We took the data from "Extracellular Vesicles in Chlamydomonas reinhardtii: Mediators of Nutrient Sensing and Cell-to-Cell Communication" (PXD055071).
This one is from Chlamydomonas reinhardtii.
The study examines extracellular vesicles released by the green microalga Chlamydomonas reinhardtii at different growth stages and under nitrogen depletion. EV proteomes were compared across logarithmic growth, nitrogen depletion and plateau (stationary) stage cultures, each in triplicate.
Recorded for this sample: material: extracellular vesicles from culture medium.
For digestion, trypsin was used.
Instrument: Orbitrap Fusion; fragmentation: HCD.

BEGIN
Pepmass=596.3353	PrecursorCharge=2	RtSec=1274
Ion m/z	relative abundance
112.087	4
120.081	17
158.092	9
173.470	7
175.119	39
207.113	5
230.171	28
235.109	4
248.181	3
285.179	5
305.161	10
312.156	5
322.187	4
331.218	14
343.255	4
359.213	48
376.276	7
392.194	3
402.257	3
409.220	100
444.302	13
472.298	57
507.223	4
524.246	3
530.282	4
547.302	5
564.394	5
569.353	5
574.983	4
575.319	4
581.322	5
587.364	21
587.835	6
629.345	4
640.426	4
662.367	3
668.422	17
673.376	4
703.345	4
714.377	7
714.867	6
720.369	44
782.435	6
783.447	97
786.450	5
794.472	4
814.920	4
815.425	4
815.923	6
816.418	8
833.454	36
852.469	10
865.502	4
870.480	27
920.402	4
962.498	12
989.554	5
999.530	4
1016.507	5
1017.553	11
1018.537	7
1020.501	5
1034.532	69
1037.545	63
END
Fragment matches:
175.119  y1 +R
322.187  y2 +F
409.220  y3 +S
524.246  y4 +D
720.369  y6 +PV
833.454  y7 +L
359.213  b1 +(+229.16)-E
472.298  b2 +L
569.353  b3 +P
668.422  b4 +V
783.447  b5 +D
870.480  b6 +S
1017.553  b7 +F
158.092  y1-NH3
305.161  y2-NH3
392.194  y3-NH3
507.223  y4-NH3
703.345  y6-NH3
852.469  b6-H2O
999.530  b7-H2O
331.218  a1
444.302  a2
640.426  a4
989.554  a7
207.113  int SF-CO
235.109  int SF
312.156  int PVD
112.087  immonium R-NH3
120.081  immonium F
230.171  tag ion
Rank 1: (+229.16)-ELPVDSFR
Certainty: 0.99
Mods: a TMT 6/10/11-plex tag on the N-terminus
Molecular formula: C51[13C]4H87N12[15N]O16
Calculated monoisotopic mass: 1190.6498 Da
Precursor mass error: +5.2 ppm
Share of listed intensity explained: 67%
Bonds covered: 7 of 7
Protein: Protein kinase domain-containing protein (CHLRE_03g176400v5, A0A2K3DXF0)
Taxon: Chlamydomonas reinhardtii
Precursor neutral mass: 1190.656 Da